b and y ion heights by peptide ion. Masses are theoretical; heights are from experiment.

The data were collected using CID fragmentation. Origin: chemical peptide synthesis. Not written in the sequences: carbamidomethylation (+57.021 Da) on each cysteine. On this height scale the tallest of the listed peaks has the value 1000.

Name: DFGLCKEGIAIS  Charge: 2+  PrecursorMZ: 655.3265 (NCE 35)
219.134, 20 <y2>
263.103, 20 <b2>
290.171, 20 <y3>
320.124, 50 <b3>
433.208, 50 <b4>
510.745, 30 <b9^2+>
524.279, 40 <y10^2+>
546.263, 580 <b10^2+>
589.319, 140 <y6>
593.239, 140 <b5>
597.813, 20 <y11^2+>
602.805, 1000 <b11^2+>
717.414, 40 <y7>
721.334, 40 <b6>
850.376, 20 <b7>
877.445, 120 <y8>
1020.482, 130 <b9>
1047.550, 30 <y10>
1091.519, 380 <b10>

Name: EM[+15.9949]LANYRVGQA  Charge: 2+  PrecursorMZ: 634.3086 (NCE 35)
218.114, 60 <y2>
275.135, 150 <y3>
277.085, 80 <b2>
374.203, 340 <y4>
390.169, 100 <b3>
404.209, 20 <y7^2+>
439.728, 20 <y8^2+>
447.711, 20 <b7^2+>
461.206, 80 <b4>
496.270, 150 <y9^2+>
497.245, 20 <b8^2+>
525.755, 190 <b9^2+>
530.305, 830 <y5>
569.787, 30 <y10^2+>
575.249, 200 <b5>
589.785, 660 <b10^2+>
693.368, 890 <y6>
738.313, 80 <b6>
807.411, 1000 <y7>
878.448, 610 <y8>
894.414, 260 <b7>
991.532, 430 <y9>
993.482, 200 <b8>
1050.504, 80 <b9>

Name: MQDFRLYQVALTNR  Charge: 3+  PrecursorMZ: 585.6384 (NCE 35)
260.106, 90 <b2>
289.162, 40 <y2>
337.203, 20 <y6^2+>
375.133, 40 <b3>
390.210, 290 <y3>
396.197, 20 <b6^2+>
401.233, 30 <y7^2+>
477.729, 70 <b7^2+>
482.764, 20 <y8^2+>
503.294, 570 <y4>
539.306, 10 <y9^2+>
541.758, 460 <b8^2+>
574.331, 880 <y5>
591.292, 100 <b9^2+>
617.357, 50 <y10^2+>
626.811, 480 <b10^2+>
673.399, 300 <y6>
678.303, 40 <b5>
683.353, 180 <b11^2+>
690.891, 160 <y11^2+>
733.877, 30 <b12^2+>
748.404, 1000 <y12^2+>
791.387, 50 <b6>
801.458, 90 <y7>
812.434, 240 <y13^2+>
954.450, 60 <b7>
1082.509, 40 <b8>
1181.577, 10 <b9>

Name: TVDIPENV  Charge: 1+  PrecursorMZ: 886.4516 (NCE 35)
429.234, 20 <b4>
458.225, 1000 <y4>
571.309, 30 <y5>
655.330, 20 <b6>
686.336, 30 <y6>
769.373, 60 <b7>

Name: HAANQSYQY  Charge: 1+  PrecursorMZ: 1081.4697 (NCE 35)
394.183, 60 <b4>
473.203, 20 <y3>
522.242, 200 <b5>
560.235, 20 <y4>
609.274, 150 <b6>
688.294, 20 <y5>
772.337, 450 <b7>
802.337, 80 <y6>
873.374, 100 <y7>
900.396, 1000 <b8>
944.411, 50 <y8>

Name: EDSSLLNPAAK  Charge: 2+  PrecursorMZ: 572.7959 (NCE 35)
218.150, 30 <y2>
245.077, 30 <b2>
332.109, 20 <b3>
386.240, 440 <y4>
407.245, 10 <y8^2+>
419.141, 20 <b4>
450.761, 40 <y9^2+>
500.283, 800 <y5>
532.225, 200 <b5>
613.367, 1000 <y6>
645.309, 120 <b6>
726.451, 180 <y7>
759.352, 60 <b7>
813.483, 70 <y8>
900.515, 100 <y9>
927.442, 10 <b9>
998.479, 30 <b10>

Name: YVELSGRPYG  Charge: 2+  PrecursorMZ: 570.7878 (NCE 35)
239.103, 40 <y2>
263.139, 370 <b2>
318.659, 20 <y6^2+>
336.155, 250 <y3>
392.182, 310 <b3>
403.214, 10 <b7^2+>
439.722, 80 <y8^2+>
451.740, 70 <b8^2+>
489.256, 30 <y9^2+>
492.257, 70 <y4>
505.266, 320 <b4>
533.272, 330 <b9^2+>
549.278, 640 <y5>
592.298, 180 <b5>
636.310, 840 <y6>
649.319, 20 <b6>
749.394, 460 <y7>
805.420, 390 <b7>
878.437, 1000 <y8>
902.473, 50 <b8>
977.505, 20 <y9>

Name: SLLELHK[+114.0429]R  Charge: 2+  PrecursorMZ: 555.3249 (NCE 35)
175.119, 130 <y1>
201.123, 170 <b2>
314.207, 130 <b3>
334.204, 80 <y4^2+>
398.725, 130 <y5^2+>
417.257, 450 <y2>
443.250, 160 <b4>
455.267, 1000 <y6^2+>
468.269, 10 <b7^2+>
511.809, 120 <y7^2+>
667.400, 580 <y4>
693.393, 160 <b6>
796.442, 470 <y5>
909.526, 210 <y6>
935.531, 80 <b7>

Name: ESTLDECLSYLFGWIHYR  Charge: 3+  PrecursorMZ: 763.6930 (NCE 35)
416.217, 20 <y6^2+>
475.241, 10 <y3>
489.751, 20 <y7^2+>
546.241, 20 <b5>
588.325, 10 <y4>
627.825, 20 <y9^2+>
671.341, 110 <y10^2+>
727.883, 50 <y11^2+>
807.898, 160 <y12^2+>
872.419, 250 <y13^2+>
929.933, 1000 <y14^2+>
978.494, 20 <y7>
986.475, 140 <y15^2+>
1036.999, 100 <y16^2+>
1080.515, 20 <y17^2+>

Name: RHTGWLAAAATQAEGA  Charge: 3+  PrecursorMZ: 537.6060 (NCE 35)
276.119, 30 <y3>
347.156, 40 <y4>
376.204, 40 <b6^2+>
411.722, 90 <b7^2+>
447.241, 140 <b8^2+>
475.215, 80 <y5>
482.759, 250 <b9^2+>
518.278, 200 <b10^2+>
568.802, 60 <b11^2+>
576.262, 70 <y6>
632.831, 280 <b12^2+>
647.299, 70 <y7>
668.349, 440 <b13^2+>
718.337, 30 <y8>
732.871, 1000 <b14^2+>
751.400, 10 <b6>
761.381, 540 <b15^2+>
789.374, 20 <y9>

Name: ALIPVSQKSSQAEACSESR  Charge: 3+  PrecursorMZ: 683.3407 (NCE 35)
298.213, 60 <b3>
478.226, 10 <y4>
570.325, 10 <b11^2+>
606.251, 10 <y11^2+>
638.256, 30 <y5>
670.364, 30 <b13^2+>
705.883, 10 <b14^2+>
709.424, 30 <b7>
777.844, 10 <y14^2+>
785.898, 10 <b15^2+>
838.336, 10 <y7>
875.905, 1000 <y16^2+>
893.936, 10 <b17^2+>
909.373, 10 <y8>
932.447, 50 <y17^2+>

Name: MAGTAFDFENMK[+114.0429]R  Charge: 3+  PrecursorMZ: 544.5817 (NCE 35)
175.119, 140 <y1>
203.085, 110 <b2>
260.106, 20 <b3>
274.652, 20 <y3^2+>
331.674, 40 <y4^2+>
361.154, 20 <b4>
396.195, 20 <y5^2+>
417.257, 80 <y2>
432.191, 20 <b5>
469.729, 300 <y6^2+>
527.243, 150 <y7^2+>
548.297, 20 <y3>
579.260, 30 <b6>
600.777, 130 <y8^2+>
636.296, 200 <y9^2+>
662.340, 130 <y4>
686.819, 90 <y10^2+>
694.286, 90 <b7>
715.330, 1000 <y11^2+>
729.313, 20 <b12^2+>
750.849, 620 <y12^2+>
791.383, 50 <y5>
841.355, 20 <b8>
938.451, 30 <y6>
1053.478, 20 <y7>
1084.440, 10 <b10>